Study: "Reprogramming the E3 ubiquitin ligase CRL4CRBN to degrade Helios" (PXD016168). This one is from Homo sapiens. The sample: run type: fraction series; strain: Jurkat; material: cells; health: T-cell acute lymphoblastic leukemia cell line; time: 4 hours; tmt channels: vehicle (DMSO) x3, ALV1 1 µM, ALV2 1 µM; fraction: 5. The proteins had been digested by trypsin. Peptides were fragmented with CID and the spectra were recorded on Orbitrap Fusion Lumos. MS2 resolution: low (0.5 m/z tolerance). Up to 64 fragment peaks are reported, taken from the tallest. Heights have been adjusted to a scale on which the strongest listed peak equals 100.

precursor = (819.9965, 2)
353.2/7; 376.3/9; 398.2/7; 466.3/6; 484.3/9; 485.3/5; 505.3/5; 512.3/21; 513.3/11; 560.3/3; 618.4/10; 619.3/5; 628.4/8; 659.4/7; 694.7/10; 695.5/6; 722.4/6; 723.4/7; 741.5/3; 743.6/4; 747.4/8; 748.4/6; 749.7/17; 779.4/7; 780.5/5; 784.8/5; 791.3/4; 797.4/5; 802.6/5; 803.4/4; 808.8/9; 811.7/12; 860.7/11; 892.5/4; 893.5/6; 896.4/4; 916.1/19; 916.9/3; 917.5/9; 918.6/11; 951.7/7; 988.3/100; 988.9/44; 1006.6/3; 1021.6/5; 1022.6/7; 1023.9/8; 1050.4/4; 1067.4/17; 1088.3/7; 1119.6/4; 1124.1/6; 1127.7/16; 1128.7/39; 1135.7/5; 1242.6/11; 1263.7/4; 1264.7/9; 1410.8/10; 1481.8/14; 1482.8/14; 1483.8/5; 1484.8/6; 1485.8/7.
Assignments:
  376.3 y1+
  505.3 y2+
  618.4 y3+
  747.4 y4+
  860.7 y5+
  917.5 y6+
  1127.7 y8+
  398.2 b2+
  512.3 b3+
  722.4 b5+
  779.4 b6+
  892.5 b7+
  1021.6 b8+
  1263.7 b10+
  484.3 a3+
  619.3 y3+ iso1
First choice: [+229.1629]-PANPLGIEIEK[+229.1629]
Reliability: 99%
Formula: C69[13C]8H129N15[15N]2O21 | Share of listed intensity explained: 20% | Protein match: Exocyst complex component 2 (EXOC2, Q96KP1) | Location: 131-141 | Observed mass: 1637.978 Da | Order not fixed by the main ion series: P1-A2, P4-L5